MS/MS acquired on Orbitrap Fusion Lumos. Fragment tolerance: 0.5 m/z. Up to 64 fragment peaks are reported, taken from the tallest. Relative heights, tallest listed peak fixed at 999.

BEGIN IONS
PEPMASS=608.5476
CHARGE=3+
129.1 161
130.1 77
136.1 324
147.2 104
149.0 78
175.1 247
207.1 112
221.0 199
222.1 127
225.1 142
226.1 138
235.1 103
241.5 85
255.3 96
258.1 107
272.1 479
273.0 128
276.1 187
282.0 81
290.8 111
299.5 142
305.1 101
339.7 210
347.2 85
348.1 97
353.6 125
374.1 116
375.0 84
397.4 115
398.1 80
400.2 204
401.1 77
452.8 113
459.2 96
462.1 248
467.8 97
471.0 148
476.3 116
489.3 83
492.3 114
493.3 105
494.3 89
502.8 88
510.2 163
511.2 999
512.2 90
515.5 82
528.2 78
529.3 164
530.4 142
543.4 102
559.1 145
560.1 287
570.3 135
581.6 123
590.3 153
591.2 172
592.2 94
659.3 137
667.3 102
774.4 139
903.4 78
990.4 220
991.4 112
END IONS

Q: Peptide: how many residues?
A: 14 residues.

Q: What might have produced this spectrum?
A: HS(ph)S(ph)PHQSEDEEEPR
Confidence in the match: 0.95
Also possible: nothing close

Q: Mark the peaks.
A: 175.1 -> y1; 272.1 -> y2; 659.3 -> y5; 774.4 -> y6; 903.4 -> y7; 990.4 -> y8; 305.1 -> b2; 353.6 -> b5++; 207.1 -> b2-H3PO4; 374.1 -> b3-H3PO4; 991.4 -> y8 13C

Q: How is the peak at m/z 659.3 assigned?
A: The ion y5 accounts for m/z 659.3: the last 5 residues (EEEPR), charge 1+.

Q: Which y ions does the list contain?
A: y1, y2, y5, y6, y7 and y8.

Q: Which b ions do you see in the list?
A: b2 and b5.